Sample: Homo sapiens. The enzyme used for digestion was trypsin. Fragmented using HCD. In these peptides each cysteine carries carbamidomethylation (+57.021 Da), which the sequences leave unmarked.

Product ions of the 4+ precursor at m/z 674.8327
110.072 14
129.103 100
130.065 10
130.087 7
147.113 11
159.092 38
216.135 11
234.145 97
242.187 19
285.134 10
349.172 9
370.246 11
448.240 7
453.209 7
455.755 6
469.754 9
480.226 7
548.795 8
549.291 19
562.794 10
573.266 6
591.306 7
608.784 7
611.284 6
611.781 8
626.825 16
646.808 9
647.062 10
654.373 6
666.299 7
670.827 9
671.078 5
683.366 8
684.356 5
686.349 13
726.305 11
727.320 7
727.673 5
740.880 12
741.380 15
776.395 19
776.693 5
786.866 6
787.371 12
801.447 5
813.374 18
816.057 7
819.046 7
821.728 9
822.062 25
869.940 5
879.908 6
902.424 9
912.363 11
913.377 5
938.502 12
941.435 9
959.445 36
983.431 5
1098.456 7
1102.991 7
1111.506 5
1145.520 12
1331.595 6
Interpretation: LKQFHFHWGAIDAWGSEHTVDSK
Match probability: 0.99
Not ruled out: n/a
Formula: C125H174N34O34 | Precursor mass error: +3.2 ppm | Source protein: Carbonic anhydrase 5B, mitochondrial (CA5B, Q9Y2D0) | Location: 126-148
Identified fragments: 147.11 = y1, 234.15 = y2, 349.17 = y3, 448.24 = y4, 549.29 = y5, 686.35 = y6, 902.42 = y8, 959.45 = y9, 480.23 = y9++, 1145.52 = y10, 573.27 = y10++, 608.78 = y11++, 1331.60 = y12, 666.30 = y12++, 786.87 = y15++, 879.91 = y16++, 819.05 = y21+++, 242.19 = b2, 370.25 = b3, 654.37 = b5, 801.45 = b6, 938.50 = b7, 469.75 = b7++, 562.79 = b8++, 591.31 = b9++, 626.83 = b10++, 683.37 = b11++, 740.88 = b12++, 776.40 = b13++, 821.73 = b21+++, 129.10 = y1-H2O, 130.09 = y1-NH3, 216.14 = y2-H2O, 941.44 = y9-H2O, 285.13 = internal FH, 453.21 = internal HTVD, 110.07 = Imm-H, 159.09 = Imm-W, 741.38 = b12++ 13C, 822.06 = b21+++ 13C